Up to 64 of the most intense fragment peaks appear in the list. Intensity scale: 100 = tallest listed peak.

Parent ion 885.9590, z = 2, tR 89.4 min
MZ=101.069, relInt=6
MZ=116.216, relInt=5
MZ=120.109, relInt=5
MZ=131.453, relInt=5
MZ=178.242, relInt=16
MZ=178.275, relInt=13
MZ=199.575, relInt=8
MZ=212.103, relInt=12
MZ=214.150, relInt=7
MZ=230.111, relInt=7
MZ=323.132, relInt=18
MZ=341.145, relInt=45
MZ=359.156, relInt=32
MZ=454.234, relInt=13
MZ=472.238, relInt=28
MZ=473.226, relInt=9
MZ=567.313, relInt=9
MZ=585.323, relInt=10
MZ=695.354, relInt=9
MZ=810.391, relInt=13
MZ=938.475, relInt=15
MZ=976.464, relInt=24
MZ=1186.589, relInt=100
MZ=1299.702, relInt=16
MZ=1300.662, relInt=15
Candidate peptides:
* ETQLLPIGGLQEDKTE - strong
Formula: C76H127N19O29; Theoretical neutral mass: 1769.9047 Da; Precursor error: -0.7 ppm; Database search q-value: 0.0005; Order not shown by the fragments: E1-Q3, P6-I7, G8-E16
Fragment ions:
- 101.069: immonium Q
- 212.103: TQ-18 internal
- 230.111: TQ internal
- 341.145: b3-18
- 359.156: b3
- 454.234: b4-18
- 472.238: b4
- 567.313: b5-18
- 585.323: b5
- 976.464: y9
- 1186.589: y11

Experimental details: Experimental condition: organism: Saccharomyces cerevisiae. The protease used was trypsin. The data were collected using HCD fragmentation.